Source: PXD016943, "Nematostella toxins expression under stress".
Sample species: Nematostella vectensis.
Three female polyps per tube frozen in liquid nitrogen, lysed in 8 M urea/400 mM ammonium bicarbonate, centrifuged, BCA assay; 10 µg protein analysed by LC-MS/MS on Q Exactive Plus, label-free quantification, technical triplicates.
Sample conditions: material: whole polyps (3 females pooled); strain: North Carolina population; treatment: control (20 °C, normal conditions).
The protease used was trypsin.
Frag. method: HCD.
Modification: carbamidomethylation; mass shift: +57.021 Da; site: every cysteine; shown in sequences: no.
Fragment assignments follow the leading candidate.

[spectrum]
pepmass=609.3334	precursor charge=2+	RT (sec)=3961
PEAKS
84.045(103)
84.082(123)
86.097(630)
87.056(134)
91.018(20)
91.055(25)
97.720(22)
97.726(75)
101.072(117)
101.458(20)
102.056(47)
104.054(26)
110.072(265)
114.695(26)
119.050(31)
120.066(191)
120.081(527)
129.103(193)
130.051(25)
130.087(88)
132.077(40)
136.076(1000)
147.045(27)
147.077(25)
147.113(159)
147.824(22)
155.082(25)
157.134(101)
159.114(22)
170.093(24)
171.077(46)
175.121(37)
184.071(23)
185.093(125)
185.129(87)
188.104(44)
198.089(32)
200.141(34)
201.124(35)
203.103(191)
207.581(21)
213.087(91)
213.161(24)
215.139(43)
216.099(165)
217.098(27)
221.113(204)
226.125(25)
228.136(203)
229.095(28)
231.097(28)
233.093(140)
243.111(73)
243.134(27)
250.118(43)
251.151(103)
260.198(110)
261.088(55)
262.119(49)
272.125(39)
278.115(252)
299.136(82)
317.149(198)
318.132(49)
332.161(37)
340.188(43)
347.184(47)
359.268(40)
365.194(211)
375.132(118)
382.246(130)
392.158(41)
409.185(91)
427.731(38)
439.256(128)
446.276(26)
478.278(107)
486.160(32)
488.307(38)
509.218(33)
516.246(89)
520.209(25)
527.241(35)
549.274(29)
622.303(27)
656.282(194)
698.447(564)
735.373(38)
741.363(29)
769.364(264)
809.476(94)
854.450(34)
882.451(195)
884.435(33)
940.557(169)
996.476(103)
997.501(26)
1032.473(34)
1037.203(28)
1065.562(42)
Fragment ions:
y1+: 147.11
y2+: 260.20
y3+: 359.27
y4+: 488.31
y6+: 698.45
y8+: 940.56
b2+: 278.12
b3+: 392.16
y1-H2O+: 129.10
y1-NH3+: 130.09
y7-NH3+: 809.48
b2-NH3+: 261.09
b3-NH3+: 375.13
a2+: 250.12
int(PIE): 340.19
int(PIEV): 439.26
imm E-H2O: 84.05
imm K-NH3: 84.08
imm L/I: 86.10
imm N: 87.06
imm Q: 101.07
imm E: 102.06
imm Y: 136.08
Peptide: YNNQPIEVLK (99%)
Mods: none
Calculated monoisotopic mass: 1216.6452 Da
Precursor error: +5.8 ppm
Intensity explained: 43%
Backbone bonds with an ion: 7 of 9
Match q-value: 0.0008
Protein's organism: Nematostella vectensis
Observed mass: 1216.652 Da
Order not fixed by the main ion series: Y1-N2, P5-I6